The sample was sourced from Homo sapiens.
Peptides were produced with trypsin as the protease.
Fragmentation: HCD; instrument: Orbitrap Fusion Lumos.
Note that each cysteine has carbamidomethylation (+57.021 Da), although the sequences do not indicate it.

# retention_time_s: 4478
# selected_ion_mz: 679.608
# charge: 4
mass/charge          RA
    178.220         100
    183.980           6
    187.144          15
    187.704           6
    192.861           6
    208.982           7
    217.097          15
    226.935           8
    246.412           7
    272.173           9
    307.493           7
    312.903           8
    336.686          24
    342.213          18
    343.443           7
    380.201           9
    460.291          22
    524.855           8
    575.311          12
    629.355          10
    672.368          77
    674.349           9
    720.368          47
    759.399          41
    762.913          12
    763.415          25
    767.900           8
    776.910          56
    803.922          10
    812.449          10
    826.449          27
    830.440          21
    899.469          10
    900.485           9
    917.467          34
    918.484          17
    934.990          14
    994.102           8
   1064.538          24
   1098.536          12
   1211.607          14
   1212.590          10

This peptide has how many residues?
24 residues in total.

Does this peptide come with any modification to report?
Yes. Reportable: a diglycine remnant of ubiquitin on K1.

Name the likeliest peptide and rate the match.
1. K[+114.0429]VTSVVFHPSQDLVFSASPDATIR [0.99]

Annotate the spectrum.
* 336.686 = y6++
* 342.213 = b2
* 380.201 = y7++
* 460.291 = y4
* 575.311 = y5
* 629.355 = b5
* 672.368 = y6
* 720.368 = b12++
* 759.399 = y7
* 767.900 = b13-H2O++
* 776.910 = b13++
* 803.922 = y15++
* 826.449 = b14++
* 830.440 = y8
* 899.469 = y9-H2O
* 917.467 = y9
* 934.990 = b16-NH3++
* 1064.538 = y10

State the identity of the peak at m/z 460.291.
The signal at m/z 460.291 corresponds to y4, namely the last 4 residues (ATIR), charge 1+.

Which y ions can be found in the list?
y4, y5, y6, y7, y8, y9, y10 and y15.

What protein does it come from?
Pre-mRNA-processing factor 19 (PRPF19, Q9UMS4), residues 266 to 289.